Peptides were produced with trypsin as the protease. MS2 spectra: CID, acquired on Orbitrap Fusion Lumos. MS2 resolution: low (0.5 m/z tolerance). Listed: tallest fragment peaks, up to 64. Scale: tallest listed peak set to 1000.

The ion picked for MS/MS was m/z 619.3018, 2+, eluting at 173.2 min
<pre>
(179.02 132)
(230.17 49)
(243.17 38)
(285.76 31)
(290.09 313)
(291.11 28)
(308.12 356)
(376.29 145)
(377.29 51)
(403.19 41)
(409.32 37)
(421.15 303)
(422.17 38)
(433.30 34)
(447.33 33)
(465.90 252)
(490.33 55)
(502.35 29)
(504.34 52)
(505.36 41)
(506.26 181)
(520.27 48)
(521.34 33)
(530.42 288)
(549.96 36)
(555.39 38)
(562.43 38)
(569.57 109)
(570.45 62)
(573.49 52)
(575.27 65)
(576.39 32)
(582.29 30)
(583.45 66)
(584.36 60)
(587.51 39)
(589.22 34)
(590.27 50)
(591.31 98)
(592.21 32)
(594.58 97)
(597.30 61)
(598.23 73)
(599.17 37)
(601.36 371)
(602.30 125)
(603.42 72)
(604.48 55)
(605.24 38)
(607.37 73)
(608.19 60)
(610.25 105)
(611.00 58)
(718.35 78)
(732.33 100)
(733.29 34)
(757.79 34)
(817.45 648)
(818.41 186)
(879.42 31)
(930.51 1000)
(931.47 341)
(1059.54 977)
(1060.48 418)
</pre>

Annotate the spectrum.
y(1) +C[+57.0215] 179.02 | y(2) +E 308.12 | y(3) +L 421.15 | y(4) +V 520.27 | y(6) +PD 732.33 | y(7) +F 879.42 | b(2) +[+229.1629]-EF 506.26 | b(4) +PD 718.35 | b(5) +V 817.45 | b(6) +L 930.51 | b(7) +E 1059.54 | y(2)-H2O 290.09 | y(3)-H2O 403.19 | a(3) 575.27 | p-H2O²⁺ 610.25 | y(3)+i 422.17 | y(6)+i 733.29 | b(5)+i 818.41 | b(6)+i 931.47 | b(7)+i 1060.48

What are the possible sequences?
  [+229.1629]-EFPDVLEC[+57.0215]: confident

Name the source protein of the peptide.
Glutamate--cysteine ligase regulatory subunit (Gclm, O09172), residues 65 to 72.

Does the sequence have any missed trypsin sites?
Count: 0.